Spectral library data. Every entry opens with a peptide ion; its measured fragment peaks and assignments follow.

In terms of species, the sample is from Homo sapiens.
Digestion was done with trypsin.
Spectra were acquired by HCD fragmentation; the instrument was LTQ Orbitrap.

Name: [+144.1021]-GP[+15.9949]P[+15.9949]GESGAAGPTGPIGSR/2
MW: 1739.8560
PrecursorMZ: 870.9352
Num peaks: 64
101.087 9
112.086 6 Imm-R-NH3
127.050 6
127.086 11 internal GP-CO
138.054 10
141.102 10
143.081 18 internal AA
148.880 15
155.081 9 internal GP
158.092 10 y1-NH3
167.081 7
169.097 8
171.076 38 internal P[+15.9949]G
175.118 9 y1
181.097 8 internal PT-H2O
183.075 6
183.149 6
187.108 6
199.107 7 internal PT
204.133 7
227.102 10 internal P[+15.9949]P[+15.9949]
240.098 6
268.129 11
284.122 13 internal P[+15.9949]P[+15.9949]G
291.214 14
300.119 14 internal P[+15.9949]GE
319.172 10 y3
348.235 8
385.171 15
413.168 31 internal P[+15.9949]P[+15.9949]GE
424.220 7
427.588 8
427.627 9
427.665 7
427.729 6
427.757 8
428.227 9 b3
432.254 6 y4
461.284 9
485.250 15 b4
486.264 14
500.197 10 internal P[+15.9949]P[+15.9949]GES
516.326 9
527.292 7
529.307 25 y5
532.321 11
569.301 9 y6-NH3
580.277 6
586.330 20 y6
600.262 10
614.292 28 b5
687.377 8 y7
699.291 7
701.324 9 b6
708.349 6
713.841 9 y16 2+
745.381 7
748.361 7
758.342 6 b7
770.372 100 y17 2+
784.431 18 y8
829.387 6 b8
841.452 16 y9
912.487 9 y10
Conf.: 0.85

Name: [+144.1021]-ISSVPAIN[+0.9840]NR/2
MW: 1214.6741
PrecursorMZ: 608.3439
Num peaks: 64
101.088 18
112.087 4 Imm-R-NH3
141.102 4 internal PA-CO
145.109 46 cleaved tag
157.072 9
157.108 4 y1-H2O
158.092 8 y1-NH3
162.136 14
169.097 5 internal PA
175.119 25 y1
194.092 5
195.076 5
212.103 6
213.087 12
230.199 6 a1
238.082 5
240.098 4
245.173 7
246.193 5
254.124 7
255.108 21
258.194 11 b1
271.151 5 y2-H2O
272.135 100 y2-NH3
273.167 16
289.161 99 y2
291.214 53
345.225 5 b2
362.251 73
384.236 8
386.252 6
396.237 22
402.247 5
404.189 13 y3
404.262 7 a3
414.247 47 b3-H2O
432.257 16 b3
475.335 53
485.320 10
487.298 5
503.331 16 a4
513.315 50 b4-H2O
515.293 24
531.327 6 b4
532.323 4
574.404 22
599.337 4 precursor-H2O 2+
599.873 7
600.365 31
626.326 3
643.353 30
668.335 4 y6-NH3
684.453 4
685.363 52 y6
685.437 9
702.461 14
742.420 18
784.431 3 y7
831.504 8
855.504 5
927.532 4 b8
944.587 7
958.493 6 y9
1072.651 6
Conf.: 0.99

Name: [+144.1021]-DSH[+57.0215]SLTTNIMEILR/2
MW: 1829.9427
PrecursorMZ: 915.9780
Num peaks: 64
101.087 16
103.054 36
110.071 26 Imm-H
112.086 12 Imm-R-NH3
119.048 12
120.081 83
122.071 18
129.065 9
130.064 23
132.080 32
136.075 38
138.054 12
138.066 15
141.102 18
145.108 28 cleaved tag
156.113 9
158.092 15 y1-NH3
163.119 9
167.081 16
167.092 100
175.118 38 y1
181.060 14
181.096 11
183.112 9
188.150 20
199.107 11
212.102 10
213.086 10
227.102 10
236.113 12
252.108 14
254.124 13
260.135 22 b1
264.109 11
282.119 47
288.202 17 y2
291.214 53
292.139 20
347.167 15 b2
361.183 10
380.734 9
388.266 13
390.280 15
401.287 36 y3
404.299 10
428.064 12
428.105 10
428.141 12
495.242 18
501.777 12
513.252 75 a3
523.236 19 b3-H2O
529.754 10
530.326 15 y4
541.249 26 b3
558.798 34
600.286 10 a4
600.343 61
608.332 14
610.268 29 b4-H2O
628.278 22 b4
661.369 12 y5
723.353 25 b5-H2O
786.911 14
Conf.: 0.90